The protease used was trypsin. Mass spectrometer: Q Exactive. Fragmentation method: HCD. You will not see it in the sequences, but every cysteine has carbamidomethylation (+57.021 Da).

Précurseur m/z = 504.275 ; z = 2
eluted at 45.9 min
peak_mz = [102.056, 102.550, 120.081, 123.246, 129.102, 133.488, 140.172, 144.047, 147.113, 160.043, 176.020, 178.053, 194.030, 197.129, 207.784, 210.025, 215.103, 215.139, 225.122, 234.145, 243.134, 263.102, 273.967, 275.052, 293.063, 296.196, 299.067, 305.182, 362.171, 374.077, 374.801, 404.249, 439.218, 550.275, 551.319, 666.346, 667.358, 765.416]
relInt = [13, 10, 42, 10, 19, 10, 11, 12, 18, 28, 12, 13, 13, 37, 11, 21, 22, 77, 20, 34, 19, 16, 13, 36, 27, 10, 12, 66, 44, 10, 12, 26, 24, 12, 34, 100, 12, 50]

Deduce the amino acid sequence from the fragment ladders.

Precursor neutral mass is 1006.535 Da (m/z 504.275, charge state 2+).

The y series is read from the C-terminus and starts from water plus a proton (19.018):
y1 147.113: +128.095 = K
y2 234.145: +87.032 = S
y3 305.182: +71.037 = A
y4 404.249: +99.067 = V
y5 551.319: +147.070 = F
y6 666.346: +115.027 = D
y7 765.416: +99.070 = V
Last y ion to MH+: 242.13 = a gap that may be E + L/I, or K + N (this step gives no order)

Partial sequence: <gap 242.13>VDFVASK.

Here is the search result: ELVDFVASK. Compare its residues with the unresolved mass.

242.13 = EL (calculated 242.127)
The peptide's calculated mass is 1006.534 Da.

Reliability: 0.99
Interpreted peaks:
* 102.06 = a1
* 120.08 = imm F
* 129.10 = y1-H2O
* 147.11 = y1
* 215.10 = internal VD
* 215.14 = a2
* 225.12 = b2-H2O
* 234.15 = y2
* 243.13 = b2
* 263.10 = internal DF
* 305.18 = y3
* 362.17 = internal VDF
* 404.25 = y4
* 439.22 = b4-H2O
* 551.32 = y5
* 666.35 = y6
* 765.42 = y7